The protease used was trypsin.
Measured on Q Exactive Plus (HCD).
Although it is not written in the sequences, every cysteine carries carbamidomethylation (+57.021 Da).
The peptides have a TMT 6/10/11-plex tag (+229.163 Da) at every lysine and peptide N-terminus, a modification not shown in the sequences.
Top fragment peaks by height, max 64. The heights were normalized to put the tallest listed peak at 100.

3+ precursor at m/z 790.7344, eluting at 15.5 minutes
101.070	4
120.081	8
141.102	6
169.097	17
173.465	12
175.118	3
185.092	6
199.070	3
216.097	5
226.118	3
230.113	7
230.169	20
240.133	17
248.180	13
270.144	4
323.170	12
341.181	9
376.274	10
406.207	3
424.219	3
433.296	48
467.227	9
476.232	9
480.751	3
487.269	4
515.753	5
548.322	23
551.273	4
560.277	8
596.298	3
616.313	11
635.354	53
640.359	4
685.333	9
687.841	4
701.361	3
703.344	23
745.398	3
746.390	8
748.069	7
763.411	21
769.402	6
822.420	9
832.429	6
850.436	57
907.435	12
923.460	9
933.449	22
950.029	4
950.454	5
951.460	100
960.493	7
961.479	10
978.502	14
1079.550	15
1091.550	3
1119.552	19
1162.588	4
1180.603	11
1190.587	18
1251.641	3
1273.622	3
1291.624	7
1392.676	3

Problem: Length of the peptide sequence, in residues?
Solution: Number of residues: 19.

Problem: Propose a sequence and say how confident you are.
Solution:
1) AGEESFTPAATTQSQSDGK (99%)

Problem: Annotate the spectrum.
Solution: 101.070 -> Q immonium, 120.081 -> F immonium, 141.102 -> PA-CO internal, 169.097 -> PA internal, 216.097 -> QS internal, 230.113 -> TQ internal, 230.169 -> tag ion, 240.133 -> PAA internal, 270.144 -> TPA internal, 341.181 -> TPAA internal, 376.274 -> y1, 433.296 -> y2, 480.751 -> y7-H2O^2, 487.269 -> b3, 548.322 -> y3, 616.313 -> b4, 635.354 -> y4, 685.333 -> b5-H2O, 701.361 -> y12-H2O^2, 703.344 -> b5, 745.398 -> y5-H2O, 746.390 -> y5-NH3, 763.411 -> y5, 832.429 -> y6-H2O, 850.436 -> y6, 923.460 -> a7, 933.449 -> b7-H2O, 951.460 -> b7, 960.493 -> y7-H2O, 961.479 -> y7-NH3, 978.502 -> y7, 1079.550 -> y8, 1091.550 -> a9, 1119.552 -> b9, 1162.588 -> y9-H2O, 1180.603 -> y9, 1190.587 -> b10, 1251.641 -> y10, 1273.622 -> b11-H2O, 1291.624 -> b11, 1392.676 -> b12

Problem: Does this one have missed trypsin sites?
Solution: Zero missed sites.

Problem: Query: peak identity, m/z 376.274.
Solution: The ion observed at m/z 376.274 is y1. It represents the last residue (K), charge 1+.